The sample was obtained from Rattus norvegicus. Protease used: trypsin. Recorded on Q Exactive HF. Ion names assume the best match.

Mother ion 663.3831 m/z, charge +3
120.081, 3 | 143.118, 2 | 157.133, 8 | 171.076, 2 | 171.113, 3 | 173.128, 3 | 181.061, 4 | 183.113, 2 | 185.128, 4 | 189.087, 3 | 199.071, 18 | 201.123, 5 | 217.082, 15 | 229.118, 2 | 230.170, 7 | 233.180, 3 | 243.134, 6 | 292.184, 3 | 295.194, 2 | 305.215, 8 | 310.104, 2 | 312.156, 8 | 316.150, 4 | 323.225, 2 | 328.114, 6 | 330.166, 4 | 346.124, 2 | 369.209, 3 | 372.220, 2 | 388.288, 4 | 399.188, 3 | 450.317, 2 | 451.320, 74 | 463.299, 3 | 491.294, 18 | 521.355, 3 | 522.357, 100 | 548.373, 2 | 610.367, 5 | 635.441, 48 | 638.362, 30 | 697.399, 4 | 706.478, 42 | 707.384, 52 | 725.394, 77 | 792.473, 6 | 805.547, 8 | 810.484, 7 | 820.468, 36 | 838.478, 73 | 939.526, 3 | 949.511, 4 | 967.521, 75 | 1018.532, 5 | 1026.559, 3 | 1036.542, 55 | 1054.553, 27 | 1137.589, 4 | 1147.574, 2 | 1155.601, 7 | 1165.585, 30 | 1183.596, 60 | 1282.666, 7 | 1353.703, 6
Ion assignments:
- 451.320: y1+ +K[+304.2071]
- 522.357: y2+ +A
- 635.441: y3+ +L
- 706.478: y4+ +A
- 805.547: y5+ +V
- 491.294: b1+ +[+304.2071]-W
- 638.362: b2+ +F
- 725.394: b3+ +S
- 838.478: b4+ +L
- 967.521: b5+ +E
- 1054.553: b6+ +S
- 1183.596: b7+ +E
- 1282.666: b8+ +V
- 1353.703: b9+ +A
- 707.384: b3-H2O+
- 820.468: b4-H2O+
- 949.511: b5-H2O+
- 1036.542: b6-H2O+
- 1165.585: b7-H2O+
- 463.299: a1+
- 610.367: a2+
- 697.399: a3+
- 810.484: a4+
- 939.526: a5+
- 1026.559: a6+
- 1155.601: a7+
- 143.118: int VA-CO
- 157.133: int AL-CO
- 171.113: int VA
- 173.128: int SL-CO
- 183.113: int SL-H2O
- 185.128: int AL
- 189.087: int ES-CO
- 199.071: int ES-H2O
- 201.123: int SL
- 217.082: int ES
- 229.118: int EV
- 243.134: int LE
- 312.156: int SLE-H2O
- 316.150: int SEV
- 328.114: int ESE-H2O
- 330.166: int SLE
- 346.124: int ESE
- 120.081: imm. F
- 305.215: intact tag
Peptide candidates:
1. [+304.2071]-WFSLESEVALAK[+304.2071] (prob. 99%)
Elemental formula: C81[13C]14H148N16[15N]4O25; Calculated mass: 1987.1276 Da; Intensity explained: 94%; Bonds covered: 11 of 11; Measured neutral mass: 1987.127 Da; Residues whose order the peaks leave open: none